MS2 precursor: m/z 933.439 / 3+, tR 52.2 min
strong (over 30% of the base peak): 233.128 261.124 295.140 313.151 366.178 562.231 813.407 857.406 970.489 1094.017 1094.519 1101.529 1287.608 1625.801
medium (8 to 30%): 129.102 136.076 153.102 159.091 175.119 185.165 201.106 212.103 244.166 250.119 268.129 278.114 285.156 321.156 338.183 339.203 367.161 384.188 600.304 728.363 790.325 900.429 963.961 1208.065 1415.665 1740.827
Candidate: (+26.02)-QGTAPMPYWDPLQWMIEQC(+57.02)HKR
Confidence: 0.90
Alternative assignments: none in contention
Explained intensity: 86%; Bond coverage: 15 of 21; Observed mass: 2797.295 Da; Order not shown by the fragments: Q1-G2, P5-M6, P7-Y8, P11-L12, C19-K21
Interpreted peaks:
- 175.12: y1
- 600.30: y4
- 728.36: y5
- 857.41: y6
- 970.49: y7
- 1101.53: y8
- 1287.61: y9
- 1415.67: y10
- 1625.80: y12
- 813.41: y12^2
- 1740.83: y13
- 963.96: y14^2
- 1094.02: y16^2
- 1208.07: y18^2
- 212.10: b2
- 313.15: b3
- 384.19: b4
- 295.14: b3-18
- 366.18: b4-18
- 367.16: b4-17
- 285.16: a3
- 233.13: int(PY-28)
- 261.12: int(PY)
- 339.20: int(PLQ)
- 562.23: int(PYWD)
- 790.33: int(PMPYWD)
- 136.08: Imm-Y
- 159.09: Imm-W
- 1094.52: y16^2+i

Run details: Sample organism: Prevotella intermedia ATCC 25611 = DSM 20706. Sample conditions: strain: ATCC 25611. Protein cleavage by trypsin. The spectra were recorded on Orbitrap Fusion Lumos.